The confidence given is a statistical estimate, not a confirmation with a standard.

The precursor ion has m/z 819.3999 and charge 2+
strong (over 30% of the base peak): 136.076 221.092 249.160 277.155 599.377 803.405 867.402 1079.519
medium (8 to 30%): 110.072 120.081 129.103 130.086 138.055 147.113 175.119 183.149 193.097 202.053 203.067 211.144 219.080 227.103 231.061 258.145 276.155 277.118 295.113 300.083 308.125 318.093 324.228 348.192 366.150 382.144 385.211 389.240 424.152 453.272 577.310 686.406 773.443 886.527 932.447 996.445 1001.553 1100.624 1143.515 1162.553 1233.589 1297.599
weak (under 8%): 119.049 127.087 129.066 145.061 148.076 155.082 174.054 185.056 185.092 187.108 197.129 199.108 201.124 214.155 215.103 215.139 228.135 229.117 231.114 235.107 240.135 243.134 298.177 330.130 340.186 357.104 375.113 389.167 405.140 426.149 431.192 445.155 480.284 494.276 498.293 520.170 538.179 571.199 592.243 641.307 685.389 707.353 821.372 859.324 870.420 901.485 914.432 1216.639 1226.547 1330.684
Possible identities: {"YGSN[Deamidated]DVDLSSPLIEK": "95%"}
Molecular formula: C71H112N16O28 | Theoretical neutral mass: 1636.7832 Da | Mass error: +1.3 ppm | Share of listed intensity explained: 37% | Protein match: Alkylated DNA repair protein alkB homolog 8 (LOC118263392, A0A9R0F4A7) | Residues: 170-184 | Organism: Spodoptera frugiperda | Neutral mass: 1636.785 Da
Fragment assignments:
| m/z | ion |
|---|---|
| 147.113 | y1+ |
| 276.155 | y2+ |
| 389.240 | y3+ |
| 599.377 | y5+ |
| 686.406 | y6+ |
| 773.443 | y7+ |
| 886.527 | y8+ |
| 1001.553 | y9+ |
| 1100.624 | y10+ |
| 1330.684 | y12+ |
| 221.092 | b2+ |
| 308.125 | b3+ |
| 538.179 | b5+ |
| 129.103 | y1-H2O+ |
| 130.086 | y1-NH3+ |
| 258.145 | y2-H2O+ |
| 405.140 | b4-H2O+ |
| 520.170 | b5-H2O+ |
| 193.097 | a2+ |
| 298.177 | int. SPL |
| 300.083 | int. SN[Deamidated]D-H2O |
| 318.093 | int. SN[Deamidated]D |
| 324.228 | int. PLI |
| 330.130 | int. N[Deamidated]DV |
| 375.113 | int. GSN[Deamidated]D |
| 385.211 | int. LSSP |
| 445.155 | int. N[Deamidated]DVD |
| 453.272 | int. PLIE |
| 136.076 | immonium Y |

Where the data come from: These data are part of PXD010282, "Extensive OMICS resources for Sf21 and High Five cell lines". The study's record names Spodoptera frugiperda and Trichoplusia ni. Sample details: strain: Sf21; material: cells; extract: tryptic peptides, high pH reversed-phase prefractionated; method: MaxQuant Andromeda peak list, HCD FTMS. The proteins underwent trypsin digestion. Where isotope peaks gave a fragment's charge, it was converted to its singly charged m/z.